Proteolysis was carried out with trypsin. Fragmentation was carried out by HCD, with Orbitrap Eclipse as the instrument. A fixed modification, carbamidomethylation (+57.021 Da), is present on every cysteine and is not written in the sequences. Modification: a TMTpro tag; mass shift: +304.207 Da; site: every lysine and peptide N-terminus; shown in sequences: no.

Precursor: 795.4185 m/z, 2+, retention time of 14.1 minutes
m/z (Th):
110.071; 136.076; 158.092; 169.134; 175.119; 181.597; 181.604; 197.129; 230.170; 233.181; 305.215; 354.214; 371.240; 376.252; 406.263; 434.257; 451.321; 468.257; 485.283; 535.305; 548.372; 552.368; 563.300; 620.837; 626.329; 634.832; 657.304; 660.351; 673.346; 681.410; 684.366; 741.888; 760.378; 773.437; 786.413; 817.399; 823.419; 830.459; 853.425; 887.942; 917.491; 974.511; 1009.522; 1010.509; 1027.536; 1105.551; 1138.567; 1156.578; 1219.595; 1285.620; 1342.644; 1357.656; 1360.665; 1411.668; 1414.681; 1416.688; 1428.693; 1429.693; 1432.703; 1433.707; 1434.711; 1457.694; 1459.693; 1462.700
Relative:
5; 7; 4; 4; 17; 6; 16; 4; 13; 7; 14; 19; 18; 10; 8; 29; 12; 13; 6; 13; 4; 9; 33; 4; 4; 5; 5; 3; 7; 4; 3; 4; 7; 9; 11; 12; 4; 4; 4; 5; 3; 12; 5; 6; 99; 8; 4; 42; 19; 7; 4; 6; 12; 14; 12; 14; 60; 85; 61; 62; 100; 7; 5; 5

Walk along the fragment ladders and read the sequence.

Neutral precursor mass: 1588.822 Da, from m/z 795.4185 at charge 2+.

y series read C-terminus first; origin at water plus a proton (19.018):
y1 175.119: +156.101 = R
y3 371.240: +196.121 = a gap that could be P + V
y4 485.283: +114.043 = N
y6 673.346: +188.063 = a gap that could be G + M, or S + T
y7 760.378: +87.032 = S
y8 817.399: +57.021 = G
y10 1027.536: +210.137 = a gap that could be L/I + P
y11 1156.578: +129.042 = E
From the last y ion to the intact peptide (MH+): 433.25 = E with the terminal +304.21

Take a proton (1.007) as the start and read the b series from the N-terminus:
b1 434.257: +433.250 = E with the terminal +304.21
b2 563.300: +129.043 = E
b3 660.351: +97.051 = P
b4 773.437: +113.086 = L/I
b5 830.459: +57.022 = G
b6 917.491: +87.032 = S
b7 974.511: +57.020 = G
b8 1105.551: +131.040 = M
b9 1219.595: +114.044 = N
Step from the final b ion to the whole peptide (MH+ - H2O): 352.22 = a stretch of undetermined residues

That gives EEPLGSGMN(196.121 Da)R; these steps do not settle the rest. Each L may be isoleucine.

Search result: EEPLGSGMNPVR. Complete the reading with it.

- PV: calculated 196.121, observed 196.121
Calculated mass 1588.820 Da; observed 1588.822 Da.

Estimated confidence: 0.99
Fragment matches:
158.092 → y1-NH3
169.134 → internal PV-CO
175.119 → y1
197.129 → internal PV
305.215 → tag ion
354.214 → y3-NH3
371.240 → y3
406.263 → a1
434.257 → b1
468.257 → y4-NH3
485.283 → y4
535.305 → a2
563.300 → b2
660.351 → b3
673.346 → y6
760.378 → y7
773.437 → b4
786.413 → precursor-H2O^2
817.399 → y8
830.459 → b5
917.491 → b6
974.511 → b7
1009.522 → y10-H2O
1010.509 → y10-NH3
1027.536 → y10
1105.551 → b8
1138.567 → y11-H2O
1156.578 → y11
1219.595 → b9